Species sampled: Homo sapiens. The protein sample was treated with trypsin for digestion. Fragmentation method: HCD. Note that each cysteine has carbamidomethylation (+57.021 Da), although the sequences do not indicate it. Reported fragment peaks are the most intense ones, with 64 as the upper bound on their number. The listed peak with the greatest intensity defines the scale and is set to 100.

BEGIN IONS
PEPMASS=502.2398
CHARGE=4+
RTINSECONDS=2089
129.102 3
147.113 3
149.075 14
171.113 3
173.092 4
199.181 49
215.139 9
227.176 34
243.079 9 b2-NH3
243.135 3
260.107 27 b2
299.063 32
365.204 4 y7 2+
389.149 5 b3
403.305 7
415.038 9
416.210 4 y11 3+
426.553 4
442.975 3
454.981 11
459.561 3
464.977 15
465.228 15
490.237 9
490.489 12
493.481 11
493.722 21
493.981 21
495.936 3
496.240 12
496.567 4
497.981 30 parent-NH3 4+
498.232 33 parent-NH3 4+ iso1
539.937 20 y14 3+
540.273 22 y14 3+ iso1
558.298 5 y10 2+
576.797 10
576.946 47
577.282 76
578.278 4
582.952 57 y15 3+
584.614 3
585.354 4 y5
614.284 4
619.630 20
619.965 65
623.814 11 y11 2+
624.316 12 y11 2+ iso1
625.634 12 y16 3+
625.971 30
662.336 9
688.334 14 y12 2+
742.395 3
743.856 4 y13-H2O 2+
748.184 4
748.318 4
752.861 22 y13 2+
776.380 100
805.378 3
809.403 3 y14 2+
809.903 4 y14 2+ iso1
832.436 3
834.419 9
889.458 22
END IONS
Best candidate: MQEIEEMEKESGPGQKR (0.99)
Monoisotopic mass: 2004.9245 Da
Intensity explained: 29%
From protein: SRSF protein kinase 1 (SRPK1, Q96SB4)
Observed mass: 2004.930 Da